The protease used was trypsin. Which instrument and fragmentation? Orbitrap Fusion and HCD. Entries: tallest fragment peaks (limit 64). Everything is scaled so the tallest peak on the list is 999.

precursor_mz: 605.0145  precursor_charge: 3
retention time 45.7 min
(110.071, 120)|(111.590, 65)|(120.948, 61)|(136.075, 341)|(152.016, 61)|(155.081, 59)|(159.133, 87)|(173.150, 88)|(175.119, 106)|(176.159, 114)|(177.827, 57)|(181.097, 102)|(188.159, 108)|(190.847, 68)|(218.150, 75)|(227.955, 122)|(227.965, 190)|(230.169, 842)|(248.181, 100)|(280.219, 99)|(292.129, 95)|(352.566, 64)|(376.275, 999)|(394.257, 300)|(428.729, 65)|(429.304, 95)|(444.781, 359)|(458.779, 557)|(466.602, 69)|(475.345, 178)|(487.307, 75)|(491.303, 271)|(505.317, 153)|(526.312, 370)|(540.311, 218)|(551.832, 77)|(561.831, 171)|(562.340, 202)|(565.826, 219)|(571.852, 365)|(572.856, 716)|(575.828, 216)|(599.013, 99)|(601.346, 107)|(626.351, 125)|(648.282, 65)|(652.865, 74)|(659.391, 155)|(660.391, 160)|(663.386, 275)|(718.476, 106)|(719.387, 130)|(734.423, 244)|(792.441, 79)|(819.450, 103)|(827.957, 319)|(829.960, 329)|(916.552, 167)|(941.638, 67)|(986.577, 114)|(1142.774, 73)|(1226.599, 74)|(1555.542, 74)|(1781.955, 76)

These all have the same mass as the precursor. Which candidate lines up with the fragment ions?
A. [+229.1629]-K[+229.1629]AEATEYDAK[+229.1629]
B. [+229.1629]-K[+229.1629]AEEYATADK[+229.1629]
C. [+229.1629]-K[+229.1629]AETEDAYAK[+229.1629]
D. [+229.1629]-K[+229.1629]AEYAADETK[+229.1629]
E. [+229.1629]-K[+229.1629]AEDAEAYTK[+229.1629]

B, that is, [+229.1629]-K[+229.1629]AEEYATADK[+229.1629]. b and y ions matched: 6 for A, 13 for B, 5 for C, 5 for D and 4 for E.

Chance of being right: 0.99
Marked peaks: imm. Y 136.075, tag ion 230.169, y1 376.275, b3^2 394.257, b4^2 458.779, y2 491.303, b5^2 540.311, y3 562.340, b6^2 575.828, precursor-H2O^3 599.013, b7^2 626.351, b8-H2O^2 652.865, y4 663.386, b9^2 719.387, y5 734.423, b4 916.552, y9 1226.599